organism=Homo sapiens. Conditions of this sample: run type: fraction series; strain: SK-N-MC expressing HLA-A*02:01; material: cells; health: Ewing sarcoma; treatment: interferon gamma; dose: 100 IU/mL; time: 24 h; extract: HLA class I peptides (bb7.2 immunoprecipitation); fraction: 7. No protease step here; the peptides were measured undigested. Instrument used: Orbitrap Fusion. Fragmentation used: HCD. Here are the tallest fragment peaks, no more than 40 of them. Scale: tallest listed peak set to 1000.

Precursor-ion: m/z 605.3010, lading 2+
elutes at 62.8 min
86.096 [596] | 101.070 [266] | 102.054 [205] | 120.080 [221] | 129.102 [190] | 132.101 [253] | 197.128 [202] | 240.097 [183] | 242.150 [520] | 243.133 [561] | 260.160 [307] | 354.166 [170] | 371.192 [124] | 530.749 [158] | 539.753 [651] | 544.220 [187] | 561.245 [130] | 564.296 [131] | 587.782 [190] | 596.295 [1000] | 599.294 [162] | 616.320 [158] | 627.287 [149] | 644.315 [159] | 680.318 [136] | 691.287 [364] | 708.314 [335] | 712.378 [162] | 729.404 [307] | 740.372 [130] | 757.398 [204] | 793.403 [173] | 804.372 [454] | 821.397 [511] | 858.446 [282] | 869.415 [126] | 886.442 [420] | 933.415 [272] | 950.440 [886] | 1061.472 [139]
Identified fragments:
  86.096 immonium L/I
  101.070 a1
  102.054 immonium E
  120.080 immonium F
  132.101 y1
  242.150 y2-H2O
  243.133 y2-NH3
  260.160 y2
  371.192 y3-H2O
  530.749 b8-H2O++
  539.753 b8++
  544.220 b4-NH3
  561.245 b4
  596.295 prec-H2O++
  644.315 b5-CH4SO
  680.318 a5
  691.287 b5-NH3
  708.314 b5
  757.398 b6-CH4SO
  793.403 a6
  804.372 b6-NH3
  821.397 b6
  886.442 b7-CH4SO
  933.415 b7-NH3
  950.440 b7
  1061.472 b8-NH3
Proposed sequence: QM(ox)REFLEQL
ID confidence: confident, 99%
Monoisotopic mass: 1208.5860 Da; Error: +1.2 ppm; Bonds covered: 5 of 8; Taxon: Homo sapiens; Measured neutral mass: 1208.587 Da; Order taken from the database: Q1-E4